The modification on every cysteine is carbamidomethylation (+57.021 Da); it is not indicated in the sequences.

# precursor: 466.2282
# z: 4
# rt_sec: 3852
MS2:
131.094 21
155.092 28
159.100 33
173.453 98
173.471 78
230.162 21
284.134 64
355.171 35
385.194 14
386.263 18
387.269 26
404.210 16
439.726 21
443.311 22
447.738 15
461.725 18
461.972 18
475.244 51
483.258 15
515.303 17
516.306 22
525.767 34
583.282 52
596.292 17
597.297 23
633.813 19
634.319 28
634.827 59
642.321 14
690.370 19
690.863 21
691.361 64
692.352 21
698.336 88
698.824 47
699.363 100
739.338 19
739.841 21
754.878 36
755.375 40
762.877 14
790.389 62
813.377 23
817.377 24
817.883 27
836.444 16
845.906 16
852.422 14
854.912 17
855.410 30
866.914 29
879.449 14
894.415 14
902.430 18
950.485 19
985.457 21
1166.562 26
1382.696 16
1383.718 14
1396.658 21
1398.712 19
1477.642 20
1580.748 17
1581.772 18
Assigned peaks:
| m/z | ion |
|---|---|
| 131.094 | z1 |
| 230.162 | z2 |
| 386.263 | z3 |
| 515.303 | z4 |
| 404.210 | z6^2+ |
| 439.726 | z7^2+ |
| 475.244 | z8^2+ |
| 525.767 | z9^2+ |
| 583.282 | z10^2+ |
| 633.813 | z11^2+ |
| 754.878 | z13^2+ |
| 790.389 | z14^2+ |
| 854.912 | z15^2+ |
| 155.092 | c1 |
| 284.134 | c2 |
| 355.171 | c3 |
| 597.297 | c5 |
| 698.336 | c6 |
| 813.377 | c7 |
| 985.457 | c9 |
| 1477.642 | c13 |
| 817.377 | c14^2+ |
| 866.914 | c15^2+ |
| 387.269 | z3+H |
| 879.449 | z7+H |
| 950.485 | z8+H |
| 1166.562 | z10+H |
| 1396.658 | z12+H |
| 596.292 | c5-H |
| 634.319 | z11^2+ isotope |
| 755.375 | z13^2+ isotope |
| 817.883 | c14^2+ isotope |
| 855.410 | z15^2+ isotope |
Ranking: {"HEAIETDTAAYEERVK": "firm, 99%"}
Precursor mass error: -0.9 ppm
Bond coverage: 13 of 15
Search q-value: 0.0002
Taxon: Mus musculus
Precursor neutral mass: 1860.884 Da

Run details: Origin (species): Mus musculus. Synaptosomes/microsomes isolated by sucrose-gradient centrifugation, cross-linked with 1 mM DSSO, reduced, alkylated, Lys-C/trypsin digested, SCX fractionated; C18 reversed-phase LC on Orbitrap with CID-MS2-MS3-ETD-MS2 acquisition. Sample conditions: run type: fraction series; strain: C57BL/6; material: hippocampus; extract: synaptosome fraction; treatment: DSSO cross-linking; fraction: SCX fraction 19. enzyme=trypsin. Instrument: LTQ Orbitrap Elite (fragmentation by ETD).